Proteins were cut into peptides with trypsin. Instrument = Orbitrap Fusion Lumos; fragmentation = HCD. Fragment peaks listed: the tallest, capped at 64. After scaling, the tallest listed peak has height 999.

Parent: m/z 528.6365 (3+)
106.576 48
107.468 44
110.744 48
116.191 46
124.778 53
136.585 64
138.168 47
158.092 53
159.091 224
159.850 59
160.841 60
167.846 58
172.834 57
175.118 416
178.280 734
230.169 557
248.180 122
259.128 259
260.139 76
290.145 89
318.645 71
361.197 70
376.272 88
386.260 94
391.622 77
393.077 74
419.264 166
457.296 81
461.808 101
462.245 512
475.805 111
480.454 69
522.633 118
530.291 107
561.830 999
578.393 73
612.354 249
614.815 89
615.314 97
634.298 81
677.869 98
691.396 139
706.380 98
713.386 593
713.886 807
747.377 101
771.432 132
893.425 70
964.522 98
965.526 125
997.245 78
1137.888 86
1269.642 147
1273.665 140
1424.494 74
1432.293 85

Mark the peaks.
158.092  y1-NH3
159.091  Imm-W
175.118  y1
230.169  whole tag
361.197  y2
419.264  b3++
462.245  y3
475.805  b4++
522.633  prec-H2O+++
561.830  b6++
612.354  b7++
634.298  y5
747.377  y6

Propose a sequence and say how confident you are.
[+229.1629]-SYK[+229.1629]IGDTWR, probability 0.98

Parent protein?
Fibronectin (FN1, Q28275, Canis lupus), residues 124 to 132 (shared; other genes: 2).

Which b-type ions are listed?
b3, b4, b6 and b7.